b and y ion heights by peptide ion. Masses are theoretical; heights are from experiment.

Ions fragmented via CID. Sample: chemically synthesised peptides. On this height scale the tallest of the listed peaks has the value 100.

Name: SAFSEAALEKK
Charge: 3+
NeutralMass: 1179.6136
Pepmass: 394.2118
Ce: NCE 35
m/z       Abundance annotation
138.108   1         y2^2
147.113   1         y1
159.076   7         b2
202.629   1         y3^2
259.171   1         y4^2
275.208   1         y2
294.689   1         y5^2
306.145   1         b3
330.208   1         y6^2
394.729   1         y7^2
404.250   1         y3
438.245   8         y8^2
511.779   100       y9^2
517.334   1         y4
517.761   1         b10^2
522.219   1         b5
547.298   3         y10^2
588.372   1         y5
593.257   1         b6
659.409   1         y6
664.294   1         b7
777.378   1         b8
788.451   1         y7
875.483   1         y8
906.420   1         b9

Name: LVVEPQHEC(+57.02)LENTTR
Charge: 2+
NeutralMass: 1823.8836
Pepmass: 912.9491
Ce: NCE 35
m/z       Abundance annotation
276.167   1         y2
312.228   2         b3
377.214   2         y3
441.271   3         b4
447.211   1         y7^2
491.257   9         y4
538.324   1         b5
580.262   13        y9^2
603.303   2         b10^2
620.300   5         y5
644.291   2         y10^2
666.382   2         b6
692.817   100       y11^2
724.846   1         b12^2
733.384   5         y6
757.339   9         y12^2
775.369   1         b13^2
803.441   6         b7
806.873   37        y13^2
856.407   5         y14^2
893.415   14        y7
932.484   5         b8
1022.457  19        y8
1092.514  2         b9
1159.516  20        y9
1205.598  3         b10
1287.575  2         y10
1334.641  7         b11
1384.627  48        y11
1448.684  2         b12
1513.670  6         y12
1549.732  1         b13
1612.738  3         y13
1650.779  1         b14
1711.807  1         y14

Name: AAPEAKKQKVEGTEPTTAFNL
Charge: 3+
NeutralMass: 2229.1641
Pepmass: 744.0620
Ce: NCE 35
m/z       Abundance annotation
240.134   1         b3
246.145   5         y2
369.177   1         b4
393.213   4         y3
440.214   1         b5
464.250   2         y4
476.782   1         b9^2
526.317   1         b10^2
565.298   2         y5
568.309   1         b6
590.838   4         b11^2
619.349   1         b12^2
666.346   1         y6
669.872   6         b13^2
703.862   1         y13^2
734.394   6         b14^2
763.398   8         y7
767.891   1         y14^2
782.920   1         b15^2
824.462   1         b8
831.938   1         y15^2
833.444   11        b16^2
883.968   18        b17^2
892.441   1         y8
919.486   77        b18^2
931.505   1         y17^2
952.557   1         b9
993.021   100       b19^2
993.489   100       y9
996.026   2         y18^2
1044.552  8         y19^2
1050.042  37        b20^2
1050.510  37        y10
1051.626  25        b10
1179.553  1         y11
1180.668  1         b11
1278.621  1         y12
1338.738  1         b13